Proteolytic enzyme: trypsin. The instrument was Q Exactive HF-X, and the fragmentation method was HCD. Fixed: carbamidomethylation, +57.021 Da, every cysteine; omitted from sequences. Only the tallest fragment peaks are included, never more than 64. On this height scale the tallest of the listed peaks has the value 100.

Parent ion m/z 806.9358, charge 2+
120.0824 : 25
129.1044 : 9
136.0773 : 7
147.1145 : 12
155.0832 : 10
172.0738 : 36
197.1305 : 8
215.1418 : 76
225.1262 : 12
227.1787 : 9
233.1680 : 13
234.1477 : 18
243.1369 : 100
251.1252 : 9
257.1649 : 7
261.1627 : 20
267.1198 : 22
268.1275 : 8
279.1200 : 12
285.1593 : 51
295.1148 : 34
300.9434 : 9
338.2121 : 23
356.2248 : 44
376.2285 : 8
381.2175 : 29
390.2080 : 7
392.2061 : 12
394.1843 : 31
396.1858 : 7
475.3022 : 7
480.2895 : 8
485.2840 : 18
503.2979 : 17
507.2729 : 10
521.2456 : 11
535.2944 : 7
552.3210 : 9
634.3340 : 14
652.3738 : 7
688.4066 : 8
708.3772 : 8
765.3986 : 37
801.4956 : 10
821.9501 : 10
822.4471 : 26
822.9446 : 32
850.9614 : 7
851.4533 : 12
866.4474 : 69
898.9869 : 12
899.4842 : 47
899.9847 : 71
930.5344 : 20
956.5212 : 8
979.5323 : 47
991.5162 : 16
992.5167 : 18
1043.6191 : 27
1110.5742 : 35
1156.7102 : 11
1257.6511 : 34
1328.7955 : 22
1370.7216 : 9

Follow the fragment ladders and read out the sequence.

At charge 2+, a precursor m/z of 806.9358 gives a neutral mass of 1611.857 Da.

The y ladder begins at 19.018 (water plus a proton) and is read from the C-terminus:
y1 147.1145: +128.0967 = K
y2 234.1477: +87.0332 = S
y3 381.2175: +147.0698 = F
y4 480.2895: +99.0720 = V
y6 708.3772: +228.0877 = a gap that could be M + P, or N + N
y7 765.3986: +57.0214 = G
y8 866.4474: +101.0488 = T
y9 979.5323: +113.0849 = L/I
y10 1110.5742: +131.0419 = M
y11 1257.6511: +147.0769 = F
y12 1370.7216: +113.0705 = L/I
Step from the last y ion to MH+: 242.14 = a gap that could be E + L/I, or K + N

Reading from the N-terminal end, the b series starts at a proton (1.007):
b2 243.1369: +242.1296 = a gap that could be E + L/I, or K + N
b3 356.2248: +113.0879 = L/I
b4 503.2979: +147.0731 = F
b5 634.3340: +131.0361 = M

Putting the steps together: [242.1296 Da]LFMLTG[228.0877 Da]VFSK. This is not a full sequence. Each L may be isoleucine.

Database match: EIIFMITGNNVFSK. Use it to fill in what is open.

- EI: calculated 242.127, observed 242.1296
- NN: calculated 228.086, observed 228.0877
Calculated mass 1611.833 Da; observed 1611.857 Da.

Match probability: 99%
Marked peaks: 120.0824 (immonium F), 129.1044 (y1-H2O), 147.1145 (y1), 172.0738 (internal-GN), 215.1418 (a2), 225.1262 (b2-H2O), 227.1787 (internal-II), 233.1680 (internal-IF-CO), 234.1477 (y2), 243.1369 (b2), 251.1252 (internal-FM-CO), 261.1627 (internal-IF), 279.1200 (internal-FM), 338.2121 (b3-H2O), 356.2248 (b3), 381.2175 (y3), 392.2061 (internal-IFM), 480.2895 (y4), 485.2840 (b4-H2O), 503.2979 (b4), 634.3340 (b5), 708.3772 (y6), 765.3986 (y7), 866.4474 (y8), 979.5323 (y9), 1110.5742 (y10), 1257.6511 (y11), 1370.7216 (y12)